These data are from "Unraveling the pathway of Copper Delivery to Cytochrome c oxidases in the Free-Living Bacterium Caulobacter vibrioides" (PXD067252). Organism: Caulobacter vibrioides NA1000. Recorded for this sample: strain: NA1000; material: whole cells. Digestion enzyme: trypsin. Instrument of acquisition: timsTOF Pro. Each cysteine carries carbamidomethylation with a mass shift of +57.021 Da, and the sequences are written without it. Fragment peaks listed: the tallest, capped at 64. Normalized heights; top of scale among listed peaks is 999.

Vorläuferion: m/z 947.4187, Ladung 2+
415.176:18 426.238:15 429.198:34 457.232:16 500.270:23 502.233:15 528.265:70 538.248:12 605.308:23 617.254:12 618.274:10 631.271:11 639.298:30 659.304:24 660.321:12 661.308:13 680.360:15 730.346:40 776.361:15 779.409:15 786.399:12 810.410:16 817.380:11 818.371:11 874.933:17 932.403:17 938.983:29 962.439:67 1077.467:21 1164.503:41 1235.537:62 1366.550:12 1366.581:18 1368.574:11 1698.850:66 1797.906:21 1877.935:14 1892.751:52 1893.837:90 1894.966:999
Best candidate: AELDVMASDPEMAEMVR 0.90
Molecular formula: C77H128N20O29S3
Precursor error: -4.7 ppm
Matched intensity: 28%
Source protein: Peptide chain release factor 1 (prfA, Q9A9V5)
Residues the ladder does not order: A1-D4, P10-M12, A13-R17
Assigned peaks: 605.308 (y(5)), 962.439 (y(8)), 1077.467 (y(9)), 1164.503 (y(10)), 1235.537 (y(11)), 618.274 (y(11)++), 1366.581 (y(12)), 429.198 (b(4)), 528.265 (b(5)), 659.304 (b(6)), 730.346 (b(7)), 817.380 (b(8)), 932.403 (b(9)), 500.270 (a(5)), 1893.837 (parent), 457.232 (ELDV internal)